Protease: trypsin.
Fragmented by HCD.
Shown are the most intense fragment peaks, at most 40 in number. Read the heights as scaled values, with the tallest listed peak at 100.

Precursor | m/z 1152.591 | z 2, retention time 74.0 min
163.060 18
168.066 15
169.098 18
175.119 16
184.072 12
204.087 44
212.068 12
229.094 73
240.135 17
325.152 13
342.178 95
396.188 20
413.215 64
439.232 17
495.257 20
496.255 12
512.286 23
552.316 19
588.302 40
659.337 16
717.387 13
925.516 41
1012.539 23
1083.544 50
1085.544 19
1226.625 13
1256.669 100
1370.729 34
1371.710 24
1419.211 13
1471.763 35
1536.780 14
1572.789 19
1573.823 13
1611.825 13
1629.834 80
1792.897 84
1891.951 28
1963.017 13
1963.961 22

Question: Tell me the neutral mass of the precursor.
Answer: Using (m/z − 1.00728) × 2, the mass is 2303.167 Da.

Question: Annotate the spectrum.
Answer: 175.12 y1 | 212.07 b2-NH3 | 229.09 b2 | 325.15 b3-NH3 | 342.18 b3 | 396.19 b4-NH3 | 413.22 b4 | 439.23 y3 | 495.26 b5-NH3 | 512.29 b5 | 552.32 y4 | 925.52 y7 | 1012.54 y8 | 1256.67 y10 | 1370.73 y11 | 1471.76 y12 | 1611.83 y14-H2O | 1629.83 y14 | 1792.90 y15 | 1891.95 y16 | 1963.02 y17

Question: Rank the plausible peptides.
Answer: NNLAVYGTTNPFSPLYLYTR
Probability correct: 99%